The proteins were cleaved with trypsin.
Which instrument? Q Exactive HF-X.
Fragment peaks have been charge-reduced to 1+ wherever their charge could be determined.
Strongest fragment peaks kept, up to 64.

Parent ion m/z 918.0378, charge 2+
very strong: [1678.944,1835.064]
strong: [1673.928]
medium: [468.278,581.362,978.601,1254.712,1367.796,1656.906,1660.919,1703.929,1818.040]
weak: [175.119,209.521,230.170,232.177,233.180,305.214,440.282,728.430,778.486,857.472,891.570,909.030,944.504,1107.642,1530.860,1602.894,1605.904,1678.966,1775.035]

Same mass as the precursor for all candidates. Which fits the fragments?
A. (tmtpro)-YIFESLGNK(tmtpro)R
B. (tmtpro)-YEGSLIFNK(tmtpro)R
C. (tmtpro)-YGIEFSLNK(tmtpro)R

A, namely (tmtpro)-YIFESLGNK(tmtpro)R. Matches among the b and y ions: 12 for A, 3 for B and 3 for C.

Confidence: 0.99
Assigned peaks:
y1 175.119
intact tag 305.214
a1 440.282
b1 468.278
b2 581.362
b3 728.430
y4 778.486
b4 857.472
y5 891.570
precursor-H2O++ 909.030
b5 944.504
y6 978.601
y7 1107.642
y8 1254.712
y9 1367.796
precursor 1835.064